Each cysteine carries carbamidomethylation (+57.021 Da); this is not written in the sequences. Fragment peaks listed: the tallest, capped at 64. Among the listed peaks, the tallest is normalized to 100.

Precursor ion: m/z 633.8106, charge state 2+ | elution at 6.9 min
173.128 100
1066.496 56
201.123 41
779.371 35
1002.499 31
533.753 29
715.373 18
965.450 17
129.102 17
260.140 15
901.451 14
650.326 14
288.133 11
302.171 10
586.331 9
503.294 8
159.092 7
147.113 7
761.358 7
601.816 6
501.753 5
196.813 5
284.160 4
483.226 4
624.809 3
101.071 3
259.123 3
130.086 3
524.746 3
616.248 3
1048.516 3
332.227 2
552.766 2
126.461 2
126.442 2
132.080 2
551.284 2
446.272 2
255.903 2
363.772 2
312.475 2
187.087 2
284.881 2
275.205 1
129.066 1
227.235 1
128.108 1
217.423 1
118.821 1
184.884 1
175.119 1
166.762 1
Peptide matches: {"TVTWEM(ox)GNGKK": "firm, 99%"}
Modifications: oxidation on M6; Chemical formula: C54H87N15O18S; Calculated monoisotopic mass: 1265.6074 Da; Precursor error: -0.6 ppm; Cleavages seen: 9 of 10; Protein match: T-complex protein 1 subunit gamma (SMACR_02519, A0A8S8ZL63); Protein positions: 181-191; Protein's organism: Sordaria macrospora; Stretches of unproven order: T1-V2
Assignments:
173.128 100 a2
1066.496 56 y9
201.123 41 b2
779.371 35 y7
1002.499 31 y9-CH4SO
533.753 29 y9^2
715.373 18 y7-CH4SO
965.450 17 y8
129.102 17 y1-H2O
260.140 15 int(TW-CO)
901.451 14 y8-CH4SO
650.326 14 y6
288.133 11 int(TW)
302.171 10 b3
586.331 9 y6-CH4SO
503.294 8 y5
159.092 7 imm W
147.113 7 y1
761.358 7 y7-H2O
601.816 6 parent-CH4SO^2
501.753 5 y9-CH4SO^2
196.813 5 ?
284.160 4 b3-H2O
483.226 4 y8^2
624.809 3 parent-H2O^2
101.071 3 ?
259.123 3 ?
130.086 3 y1-NH3
524.746 3 y9-H2O^2
616.248 3 ?
1048.516 3 ?
332.227 2 y3
552.766 2 ?
126.461 2 ?
126.442 2 ?
132.080 2 ?
551.284 2 ?
446.272 2 y4
255.903 2 ?
363.772 2 ?
312.475 2 ?
187.087 2 ?
284.881 2 ?
275.205 1 y2
129.066 1 ?
227.235 1 ?
128.108 1 ?
217.423 1 ?
118.821 1 ?
184.884 1 ?
175.119 1 ?
166.762 1 ?

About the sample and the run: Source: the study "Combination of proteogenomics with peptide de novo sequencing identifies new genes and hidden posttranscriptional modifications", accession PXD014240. Sample: Sordaria macrospora. Sample details: strain: R19027 (wild type); genotype: wild type; genome: PRJNA391581; material: mycelium; time: 7 days; medium: BMM liquid medium; method: trypsin digestion, pH 8. enzyme=trypsin.